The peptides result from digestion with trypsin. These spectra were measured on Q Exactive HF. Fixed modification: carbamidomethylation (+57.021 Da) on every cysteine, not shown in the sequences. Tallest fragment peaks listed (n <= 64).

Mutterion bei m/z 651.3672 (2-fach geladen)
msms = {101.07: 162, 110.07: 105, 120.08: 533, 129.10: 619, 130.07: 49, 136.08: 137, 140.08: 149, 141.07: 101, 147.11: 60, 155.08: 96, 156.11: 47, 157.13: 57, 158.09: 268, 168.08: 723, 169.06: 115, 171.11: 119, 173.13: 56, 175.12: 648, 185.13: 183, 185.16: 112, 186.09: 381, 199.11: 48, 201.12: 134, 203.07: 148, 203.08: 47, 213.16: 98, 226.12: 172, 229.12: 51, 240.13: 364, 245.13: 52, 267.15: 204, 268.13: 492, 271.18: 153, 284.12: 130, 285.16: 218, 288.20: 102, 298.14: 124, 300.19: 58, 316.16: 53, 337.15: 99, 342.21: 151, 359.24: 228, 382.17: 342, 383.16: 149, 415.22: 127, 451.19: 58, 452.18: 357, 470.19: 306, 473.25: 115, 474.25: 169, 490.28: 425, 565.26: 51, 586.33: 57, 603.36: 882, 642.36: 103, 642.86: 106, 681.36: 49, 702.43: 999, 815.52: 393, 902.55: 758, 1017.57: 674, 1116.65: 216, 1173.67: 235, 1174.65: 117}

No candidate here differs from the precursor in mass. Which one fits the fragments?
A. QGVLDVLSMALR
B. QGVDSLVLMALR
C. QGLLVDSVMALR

B, peptide QGVDSLVLMALR. How many b and y ions match? 9 for A, 13 for B and 7 for C.

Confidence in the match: confident
Labelled peaks: 175.12 (y1) | 288.20 (y2) | 359.24 (y3) | 490.28 (y4) | 603.36 (y5) | 702.43 (y6) | 815.52 (y7) | 902.55 (y8) | 1017.57 (y9) | 1116.65 (y10) | 1173.67 (y11) | 186.09 (b2) | 285.16 (b3) | 271.18 (y2-NH3) | 342.21 (y3-NH3) | 473.25 (y4-NH3) | 586.33 (y5-NH3) | 168.08 (b2-H2O) | 169.06 (b2-NH3) | 267.15 (b3-H2O) | 268.13 (b3-NH3) | 382.17 (b4-H2O) | 383.16 (b4-NH3) | 470.19 (b5-NH3) | 681.36 (b7-H2O) | 101.07 (a1) | 158.09 (a2) | 642.36 (precursor-H2O(2+)) | 642.86 (precursor-NH3(2+)) | 157.13 (int. AL-CO) | 173.13 (int. SL-CO) | 185.13 (int. AL) | 185.16 (int. LV-CO) | 201.12 (int. SL) | 203.07 (int. DS) | 203.08 (int. MA) | 213.16 (int. LV) | 245.13 (int. LM) | 300.19 (int. SLV) | 415.22 (int. VDSL)